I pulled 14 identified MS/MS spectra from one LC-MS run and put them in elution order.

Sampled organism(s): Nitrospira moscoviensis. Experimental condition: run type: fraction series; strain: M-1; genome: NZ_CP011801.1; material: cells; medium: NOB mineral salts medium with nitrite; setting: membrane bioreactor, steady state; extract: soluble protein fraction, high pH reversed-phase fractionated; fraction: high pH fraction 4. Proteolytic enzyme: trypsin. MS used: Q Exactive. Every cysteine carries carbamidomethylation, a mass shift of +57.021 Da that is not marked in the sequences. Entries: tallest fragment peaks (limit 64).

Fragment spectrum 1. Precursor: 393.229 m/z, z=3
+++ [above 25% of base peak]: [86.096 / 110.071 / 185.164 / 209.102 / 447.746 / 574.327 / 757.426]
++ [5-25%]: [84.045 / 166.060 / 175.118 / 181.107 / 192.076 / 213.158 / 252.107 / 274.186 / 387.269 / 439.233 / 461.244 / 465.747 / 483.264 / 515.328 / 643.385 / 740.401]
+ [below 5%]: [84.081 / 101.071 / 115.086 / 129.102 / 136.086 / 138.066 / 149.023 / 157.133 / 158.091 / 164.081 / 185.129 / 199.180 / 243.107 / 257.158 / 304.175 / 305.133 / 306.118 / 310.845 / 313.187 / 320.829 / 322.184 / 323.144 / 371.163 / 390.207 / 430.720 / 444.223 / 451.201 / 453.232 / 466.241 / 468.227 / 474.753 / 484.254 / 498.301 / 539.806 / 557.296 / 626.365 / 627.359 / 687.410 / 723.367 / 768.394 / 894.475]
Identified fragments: {"84.045": "imm. Q-NH3", "86.096": "imm. L/I", "101.071": "imm. Q", "110.071": "imm. H", "157.133": "internal-IA-CO", "158.091": "y1-NH3", "175.118": "y1", "181.107": "internal-AH-CO", "185.129": "internal-IA", "185.164": "a2", "209.102": "internal-AH", "213.158": "b2", "243.107": "internal-NQ", "252.107": "internal-HN", "257.158": "y2-NH3", "274.186": "y2", "322.184": "internal-IAH", "323.144": "internal-AHN", "371.163": "internal-NQQ", "387.269": "y3", "439.233": "y7-NH3 2+", "447.746": "y7 2+", "451.201": "internal-AHNQ", "474.753": "y8-NH3 2+", "483.264": "y8 2+", "498.301": "y4-NH3", "515.328": "y4", "539.806": "y9 2+", "643.385": "y5", "740.401": "y6-NH3", "757.426": "y6"}
Call: VIAHNQQIVR
How sure: near certain
Elemental formula: C51H88N18O14
Source protein: D-beta-D-heptose 7-phosphate kinase, domain I of bifunctional protein HldE (rfaEa, A0A0K2GFG7)
Location: 127-136
Taxon: Nitrospira moscoviensis

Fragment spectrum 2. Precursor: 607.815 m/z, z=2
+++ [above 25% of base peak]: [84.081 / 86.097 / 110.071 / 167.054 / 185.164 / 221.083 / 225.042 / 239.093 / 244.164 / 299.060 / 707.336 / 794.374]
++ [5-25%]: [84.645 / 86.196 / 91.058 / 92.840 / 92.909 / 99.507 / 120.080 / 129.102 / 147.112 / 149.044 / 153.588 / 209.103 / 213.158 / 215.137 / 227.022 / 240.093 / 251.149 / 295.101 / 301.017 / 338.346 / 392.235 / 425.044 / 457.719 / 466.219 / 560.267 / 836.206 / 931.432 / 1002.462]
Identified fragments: {"86.097": "imm. L/I", "110.071": "imm. H", "120.080": "imm. F", "185.164": "a2", "213.158": "b2", "466.219": "y9 2+", "707.336": "y7", "794.374": "y8", "931.432": "y9", "1002.462": "y10"}
Call: IVAHSFAGEAGR
How sure: very likely
Elemental formula: C53H83N17O16
Source protein: Phosphopentomutase (NITMOv2_2483, A0A0K2GD63)
Location: 191-202
Taxon: Nitrospira moscoviensis

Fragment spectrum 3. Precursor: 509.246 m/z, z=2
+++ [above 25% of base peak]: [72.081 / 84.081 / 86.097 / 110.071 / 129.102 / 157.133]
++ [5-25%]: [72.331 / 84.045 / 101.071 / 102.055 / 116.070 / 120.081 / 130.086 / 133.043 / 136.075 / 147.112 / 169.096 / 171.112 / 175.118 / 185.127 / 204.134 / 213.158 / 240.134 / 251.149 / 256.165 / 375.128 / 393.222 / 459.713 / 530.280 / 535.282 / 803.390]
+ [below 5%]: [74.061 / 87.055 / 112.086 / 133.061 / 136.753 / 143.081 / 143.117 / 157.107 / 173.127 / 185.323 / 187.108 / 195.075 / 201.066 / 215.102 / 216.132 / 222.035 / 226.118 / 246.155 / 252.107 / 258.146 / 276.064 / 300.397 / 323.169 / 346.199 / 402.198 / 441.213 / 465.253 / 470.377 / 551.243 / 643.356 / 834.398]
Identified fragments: {"72.081": "imm. V", "86.097": "imm. L/I", "110.071": "imm. H", "112.086": "imm. R-NH3", "120.081": "imm. F", "133.043": "imm. C(cam)", "157.107": "y1-H2O", "175.118": "y1", "187.108": "a2", "215.102": "b2", "246.155": "y2", "251.149": "internal-LH", "276.064": "internal-DC", "375.128": "b3", "393.222": "y3", "402.198": "y6 2+", "459.713": "y7 2+", "530.280": "y4", "643.356": "y5", "803.390": "y6"}
Call: VDCLHFAR
How sure: near certain
Elemental formula: C44H68N14O12S
Source protein: Dipeptide epimerase (NITMOv2_1001, A0A0K2G907)
Location: 202-209
Taxon: Nitrospira moscoviensis

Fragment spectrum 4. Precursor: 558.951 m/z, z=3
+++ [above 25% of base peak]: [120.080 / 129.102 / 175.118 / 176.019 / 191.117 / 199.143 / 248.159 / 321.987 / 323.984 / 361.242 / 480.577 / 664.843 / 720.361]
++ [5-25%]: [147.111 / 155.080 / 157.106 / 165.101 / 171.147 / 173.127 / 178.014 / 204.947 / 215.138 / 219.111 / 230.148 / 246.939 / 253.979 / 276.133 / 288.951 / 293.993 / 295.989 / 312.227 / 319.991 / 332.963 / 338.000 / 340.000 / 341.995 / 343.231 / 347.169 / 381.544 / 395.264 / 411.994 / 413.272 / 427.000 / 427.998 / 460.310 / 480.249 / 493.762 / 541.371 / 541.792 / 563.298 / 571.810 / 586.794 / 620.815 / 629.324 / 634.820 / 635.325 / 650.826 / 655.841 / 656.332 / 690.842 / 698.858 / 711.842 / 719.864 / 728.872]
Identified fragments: {"120.080": "imm. F", "157.106": "y1-H2O", "175.118": "y1", "191.117": "a2", "219.111": "b2", "347.169": "b3", "563.298": "y9-NH3 2+", "571.810": "y9 2+", "620.815": "y10-NH3 2+", "629.324": "y10 2+", "655.841": "y11-H2O 2+", "656.332": "y11-NH3 2+", "664.843": "y11 2+", "719.864": "y12-H2O 2+", "720.361": "y12-NH3 2+", "728.872": "y12 2+"}
Call: AFQADMARPQEVRR
How sure: very likely
Elemental formula: C70H115N25O21S
Source protein: Putative oxidoreductase (NITMOv2_0018, A0A0K2G7A5)
Location: 60-73
Taxon: Nitrospira moscoviensis

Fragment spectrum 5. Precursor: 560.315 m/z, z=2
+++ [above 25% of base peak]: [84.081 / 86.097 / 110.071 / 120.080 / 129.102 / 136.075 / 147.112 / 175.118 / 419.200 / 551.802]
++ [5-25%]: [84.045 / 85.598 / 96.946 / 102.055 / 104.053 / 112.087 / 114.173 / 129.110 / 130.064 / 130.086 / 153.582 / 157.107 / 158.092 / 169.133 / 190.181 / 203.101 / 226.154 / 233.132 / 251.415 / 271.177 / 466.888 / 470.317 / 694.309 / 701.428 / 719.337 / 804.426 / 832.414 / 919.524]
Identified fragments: {"84.045": "imm. Q-NH3", "86.097": "imm. L/I", "112.087": "imm. R-NH3", "120.080": "imm. F", "157.107": "y1-H2O", "158.092": "y1-NH3", "175.118": "y1", "271.177": "y2-NH3", "419.200": "b3", "551.802": "precursor-NH3 2+", "701.428": "y6", "719.337": "b6"}
Call: RFDQTALIR
How sure: very likely
Elemental formula: C49H82N16O14
Source protein: Putative (Glutamate-ammonia-ligase) adenylyltransferase, subunit A (Modular protein) (NITMOv2_1289, A0A0K2GAU2)
Location: 41-49
Taxon: Nitrospira moscoviensis

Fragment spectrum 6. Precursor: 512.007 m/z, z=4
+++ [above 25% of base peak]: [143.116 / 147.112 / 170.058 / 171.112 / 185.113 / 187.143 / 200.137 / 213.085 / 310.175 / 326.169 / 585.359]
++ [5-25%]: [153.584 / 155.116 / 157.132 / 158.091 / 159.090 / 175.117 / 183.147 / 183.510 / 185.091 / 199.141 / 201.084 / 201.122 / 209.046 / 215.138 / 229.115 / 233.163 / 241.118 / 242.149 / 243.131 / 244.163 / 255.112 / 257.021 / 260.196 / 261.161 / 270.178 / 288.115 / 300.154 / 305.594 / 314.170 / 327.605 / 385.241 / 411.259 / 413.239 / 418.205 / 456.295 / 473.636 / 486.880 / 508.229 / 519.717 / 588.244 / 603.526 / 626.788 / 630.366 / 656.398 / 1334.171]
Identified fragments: {"147.112": "y1", "187.143": "y3 2+", "215.138": "b2", "260.196": "y2", "326.169": "internal-PDI", "585.359": "y5", "626.788": "b13 2+", "656.398": "y6"}
Call: TIHSFHTEGAGGGHAPDIIK
How sure: very likely
Elemental formula: C90H137N27O28
Source protein: Urease subunit alpha (ureC, A0A0K2G9Q9)
Location: 270-289
Taxon: Nitrospira moscoviensis

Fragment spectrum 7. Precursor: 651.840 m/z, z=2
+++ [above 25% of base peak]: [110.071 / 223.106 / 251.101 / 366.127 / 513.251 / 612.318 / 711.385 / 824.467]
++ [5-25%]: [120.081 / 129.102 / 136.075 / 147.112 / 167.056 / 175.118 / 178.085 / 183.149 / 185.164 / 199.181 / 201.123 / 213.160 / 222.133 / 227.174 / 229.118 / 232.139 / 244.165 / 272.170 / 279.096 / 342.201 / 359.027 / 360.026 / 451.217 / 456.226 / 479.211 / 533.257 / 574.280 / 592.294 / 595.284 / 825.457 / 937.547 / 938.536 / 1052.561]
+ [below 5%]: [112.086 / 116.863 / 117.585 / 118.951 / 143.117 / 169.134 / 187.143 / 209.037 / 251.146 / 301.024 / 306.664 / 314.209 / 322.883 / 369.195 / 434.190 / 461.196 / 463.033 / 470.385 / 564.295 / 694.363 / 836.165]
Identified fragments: {"110.071": "imm. H", "112.086": "imm. R-NH3", "136.075": "imm. Y", "175.118": "y1", "185.164": "internal-LV-CO", "199.181": "internal-LL-CO", "201.123": "internal-DL-CO", "213.160": "internal-LV", "223.106": "a2", "227.174": "internal-LL", "229.118": "internal-DL", "232.139": "y2", "251.101": "b2", "279.096": "internal-YD", "306.664": "y6 2+", "342.201": "internal-DLL", "366.127": "b3", "369.195": "y3", "451.217": "a4", "456.226": "y4", "461.196": "b4-H2O", "479.211": "b4", "513.251": "y5", "564.295": "a5", "574.280": "b5-H2O", "592.294": "b5", "612.318": "y6", "694.363": "y7-NH3", "711.385": "y7", "824.467": "y8", "937.547": "y9"}
Call: SYDLLVVGSHGR
How sure: near certain
Elemental formula: C57H91N17O18
Source protein: Putative Universal stress protein (NITMOv2_3935, A0A0K2GH84)
Location: 247-258
Taxon: Nitrospira moscoviensis

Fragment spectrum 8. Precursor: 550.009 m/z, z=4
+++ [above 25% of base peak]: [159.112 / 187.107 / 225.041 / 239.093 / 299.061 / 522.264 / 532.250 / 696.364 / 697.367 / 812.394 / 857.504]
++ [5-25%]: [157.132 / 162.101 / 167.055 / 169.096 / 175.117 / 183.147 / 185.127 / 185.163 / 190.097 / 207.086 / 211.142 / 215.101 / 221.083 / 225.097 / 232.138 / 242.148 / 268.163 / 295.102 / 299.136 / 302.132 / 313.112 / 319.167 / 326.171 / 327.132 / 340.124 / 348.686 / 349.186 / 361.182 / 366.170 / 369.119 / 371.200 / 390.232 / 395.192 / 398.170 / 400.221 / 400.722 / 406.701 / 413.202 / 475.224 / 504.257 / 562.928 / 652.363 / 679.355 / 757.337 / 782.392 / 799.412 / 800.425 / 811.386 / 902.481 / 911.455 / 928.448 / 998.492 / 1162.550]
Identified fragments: {"175.117": "y1", "232.138": "y2", "299.136": "a2", "327.132": "b2", "361.182": "y3", "398.170": "b3", "475.224": "y4", "562.928": "y15 3+", "782.392": "y8-NH3", "799.412": "y8", "928.448": "y9", "1162.550": "y11"}
Call: YYAIHNICPHEGGPLNEGR
How sure: very likely
Elemental formula: C96H141N29O29S
Source protein: Putative 2Fe-2S ferredoxin (NITMOv2_4488, A0A0K2GJR2)
Location: 37-55
Taxon: Nitrospira moscoviensis

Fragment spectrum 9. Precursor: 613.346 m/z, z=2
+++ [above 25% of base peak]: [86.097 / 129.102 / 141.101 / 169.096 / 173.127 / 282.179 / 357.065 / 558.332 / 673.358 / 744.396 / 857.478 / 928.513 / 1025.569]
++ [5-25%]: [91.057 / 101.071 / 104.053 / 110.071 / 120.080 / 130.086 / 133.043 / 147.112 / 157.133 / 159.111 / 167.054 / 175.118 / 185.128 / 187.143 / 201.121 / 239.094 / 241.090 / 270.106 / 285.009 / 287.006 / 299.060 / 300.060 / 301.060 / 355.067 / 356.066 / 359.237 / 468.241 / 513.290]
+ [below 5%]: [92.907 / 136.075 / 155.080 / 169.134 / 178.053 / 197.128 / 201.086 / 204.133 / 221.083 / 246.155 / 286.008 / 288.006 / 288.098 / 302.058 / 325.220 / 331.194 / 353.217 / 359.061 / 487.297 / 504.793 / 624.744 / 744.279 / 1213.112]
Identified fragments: {"86.097": "imm. L/I", "101.071": "imm. Q", "141.101": "internal-PA-CO", "157.133": "internal-AL-CO", "169.096": "internal-PA", "169.134": "internal-VP-CO", "173.127": "a2", "175.118": "y1", "185.128": "internal-AL", "197.128": "internal-VP", "201.121": "b2", "246.155": "y2", "282.179": "internal-PAL", "353.217": "internal-PALA", "359.237": "y3", "468.241": "internal-PALAD", "487.297": "y4", "513.290": "y10 2+", "558.332": "y5", "673.358": "y6", "744.396": "y7", "857.478": "y8", "928.513": "y9", "1025.569": "y10"}
Call: TVPALADAQLAR
How sure: near certain
Elemental formula: C53H92N16O17
Source protein: Putative Proline iminopeptidase (NITMOv2_3217, A0A0K2GFI6)
Location: 195-206
Taxon: Nitrospira moscoviensis

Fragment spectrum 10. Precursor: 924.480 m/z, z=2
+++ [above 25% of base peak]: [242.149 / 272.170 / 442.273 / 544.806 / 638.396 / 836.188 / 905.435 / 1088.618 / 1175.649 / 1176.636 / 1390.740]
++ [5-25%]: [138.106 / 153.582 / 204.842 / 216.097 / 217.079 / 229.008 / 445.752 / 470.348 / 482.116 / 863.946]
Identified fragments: {"216.097": "internal-QS", "217.079": "b2", "242.149": "internal-IQ", "272.170": "y2", "442.273": "y4", "544.806": "y10 2+", "638.396": "y6", "1088.618": "y10", "1175.649": "y11", "1390.740": "y13"}
Call: TDIQSQSPPQQPVGIPR
How sure: very likely
Elemental formula: C79H130N24O27
Source protein: Oxygen sensor histidine kinase NreB (NITMOv2_2552, A0A0K2GDD9)
Location: 2-18
Taxon: Nitrospira moscoviensis

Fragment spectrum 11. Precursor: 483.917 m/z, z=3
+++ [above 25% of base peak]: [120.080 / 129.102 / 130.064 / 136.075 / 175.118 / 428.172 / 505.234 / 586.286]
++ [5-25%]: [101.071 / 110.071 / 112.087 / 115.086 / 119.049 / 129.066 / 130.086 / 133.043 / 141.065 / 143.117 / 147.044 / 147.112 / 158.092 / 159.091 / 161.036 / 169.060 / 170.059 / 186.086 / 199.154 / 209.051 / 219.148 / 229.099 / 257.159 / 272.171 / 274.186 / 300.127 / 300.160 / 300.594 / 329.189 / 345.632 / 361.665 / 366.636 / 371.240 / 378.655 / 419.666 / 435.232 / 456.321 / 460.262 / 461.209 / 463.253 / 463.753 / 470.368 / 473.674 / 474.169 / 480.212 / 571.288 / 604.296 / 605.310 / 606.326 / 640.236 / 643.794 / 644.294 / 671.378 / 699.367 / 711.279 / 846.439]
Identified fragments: {"112.087": "imm. R-NH3", "120.080": "imm. F", "158.092": "y1-NH3", "175.118": "y1", "505.234": "y4", "586.286": "b6", "604.296": "y5", "671.378": "a7", "699.367": "b7", "846.439": "b8"}
Call: DRGIGSLFVTNDR
How sure: very likely
Elemental formula: C61H100N20O21
Source protein: CBS domain-containing protein (NITMOv2_1775, A0A0K2GB69)
Location: 32-44
Taxon: Nitrospira moscoviensis

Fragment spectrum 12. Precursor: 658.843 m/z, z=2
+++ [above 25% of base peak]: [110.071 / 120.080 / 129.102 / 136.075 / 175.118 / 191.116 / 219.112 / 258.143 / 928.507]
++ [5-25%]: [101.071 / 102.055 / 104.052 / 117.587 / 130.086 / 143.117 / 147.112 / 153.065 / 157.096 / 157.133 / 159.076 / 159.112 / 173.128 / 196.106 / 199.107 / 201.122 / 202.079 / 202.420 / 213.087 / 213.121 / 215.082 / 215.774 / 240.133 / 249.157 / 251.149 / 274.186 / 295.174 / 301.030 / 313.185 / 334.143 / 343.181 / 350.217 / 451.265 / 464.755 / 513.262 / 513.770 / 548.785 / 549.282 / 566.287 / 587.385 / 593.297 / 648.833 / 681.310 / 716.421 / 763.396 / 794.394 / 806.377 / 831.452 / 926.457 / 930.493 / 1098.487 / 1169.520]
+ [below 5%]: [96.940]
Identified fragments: {"102.055": "imm. E", "104.052": "imm. M", "129.102": "a2", "157.096": "b2", "175.118": "y1", "240.133": "b3-H2O", "258.143": "b3", "274.186": "y2", "464.755": "y8 2+", "587.385": "y5", "716.421": "y6", "831.452": "y7", "928.507": "y8"}
Call: VGTMPDESILVR
How sure: near certain
Elemental formula: C56H97N15O19S
Source protein: Phospholipase/carboxylesterase/thioesterase domain-containing protein (NITMOv2_3189, A0A0K2GF54)
Location: 82-93
Taxon: Nitrospira moscoviensis

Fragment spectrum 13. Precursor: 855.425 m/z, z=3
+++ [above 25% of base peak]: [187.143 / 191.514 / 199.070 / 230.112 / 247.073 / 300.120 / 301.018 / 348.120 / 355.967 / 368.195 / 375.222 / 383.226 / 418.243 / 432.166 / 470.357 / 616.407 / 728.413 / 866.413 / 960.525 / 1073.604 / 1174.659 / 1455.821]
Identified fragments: {"230.112": "internal-TQ", "247.073": "b2", "348.120": "b3", "375.222": "y3", "383.226": "internal-TPAI", "432.166": "internal-DTTN", "616.407": "y5", "728.413": "y14 2+", "960.525": "y9", "1073.604": "y10", "1174.659": "y11", "1455.821": "y14"}
Call: MDTTNTDTQTPAITLSDAALKEVK
How sure: very likely
Elemental formula: C107H182N28O42S
Source protein: FeS cluster assembly protein (iscA, A0A0K2GJ83)
Location: 1-24
Taxon: Nitrospira moscoviensis

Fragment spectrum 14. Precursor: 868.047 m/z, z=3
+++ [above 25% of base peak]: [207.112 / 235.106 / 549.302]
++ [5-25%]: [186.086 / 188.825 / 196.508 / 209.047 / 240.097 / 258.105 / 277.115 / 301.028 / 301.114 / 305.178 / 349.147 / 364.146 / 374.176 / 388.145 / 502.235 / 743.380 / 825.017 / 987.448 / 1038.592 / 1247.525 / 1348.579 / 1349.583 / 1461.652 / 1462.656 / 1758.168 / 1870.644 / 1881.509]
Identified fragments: {"186.086": "internal-GQ", "207.112": "a2", "235.106": "b2", "240.097": "internal-EQ-H2O", "258.105": "internal-EQ", "277.115": "internal-FE", "301.114": "internal-DGQ", "305.178": "y3", "349.147": "internal-GQY", "364.146": "b3", "388.145": "internal-QSDG", "549.302": "y5", "743.380": "y7", "987.448": "y9", "1247.525": "y11", "1348.579": "y12", "1349.583": "y12 isotope", "1461.652": "y13", "1462.656": "y13 isotope"}
Call: SFEQSDGQYVLTMEEDGHPFGTK
How sure: very likely
Elemental formula: C113H164N28O41S
Source protein: DUF3386 family protein (NITMOv2_2388, A0A0K2GCX5)
Location: 91-113
Taxon: Nitrospira moscoviensis